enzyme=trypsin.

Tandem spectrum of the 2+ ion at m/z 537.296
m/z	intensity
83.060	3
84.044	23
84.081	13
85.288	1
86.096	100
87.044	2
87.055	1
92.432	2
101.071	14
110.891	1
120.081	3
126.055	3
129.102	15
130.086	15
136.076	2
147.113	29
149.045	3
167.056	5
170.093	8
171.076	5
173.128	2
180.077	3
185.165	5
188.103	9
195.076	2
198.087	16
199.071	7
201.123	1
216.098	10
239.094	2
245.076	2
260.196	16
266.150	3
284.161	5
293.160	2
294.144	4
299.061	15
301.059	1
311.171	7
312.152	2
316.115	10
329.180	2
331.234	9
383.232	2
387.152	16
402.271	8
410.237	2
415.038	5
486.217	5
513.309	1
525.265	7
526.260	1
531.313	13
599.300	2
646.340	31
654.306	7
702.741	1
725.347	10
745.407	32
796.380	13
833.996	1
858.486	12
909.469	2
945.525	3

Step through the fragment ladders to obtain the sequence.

Neutral precursor mass: 1072.577 Da, from m/z 537.296 at charge 2+.

Reading the y ions from the C-terminus, with water plus a proton (19.018) as the start:
y1 147.113: +128.095 = K
y2 260.196: +113.083 = L/I
y3 331.234: +71.038 = A
y4 402.271: +71.037 = A
y5 531.313: +129.042 = E
y6 646.340: +115.027 = D
y7 745.407: +99.067 = V
y8 858.486: +113.079 = L/I
y9 945.525: +87.039 = S
Gap from the last y ion to MH+: 128.06 = Q

b series, N-terminal end first, starting from the mass of a proton (1.007):
b2 216.098: +215.091 = possibly N + T, or Q + S (order not shown)
b3 329.180: +113.082 = L/I

It matches QSIVDEAALK, which is 1072.576 Da by calculation. Caveat: nothing in these steps tells L from I.

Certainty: 99%
Interpreted peaks:
E-H2O immonium	84.044
K-NH3 immonium	84.081
L/I immonium	86.096
a1	101.071
y1-H2O	129.102
y1-NH3	130.086
y1	147.113
int SI-CO	173.128
a2	188.103
b2-H2O	198.087
b2-NH3	199.071
int SI	201.123
b2	216.098
int DE	245.076
y2	260.196
b3-H2O	311.171
b3-NH3	312.152
int DEA	316.115
b3	329.180
y3	331.234
int DEAA	387.152
y4	402.271
b4-H2O	410.237
b5-H2O	525.265
y5	531.313
y6	646.340
b6-H2O	654.306
b7-H2O	725.347
y7	745.407
b8-H2O	796.380
y8	858.486
b9-H2O	909.469
y9	945.525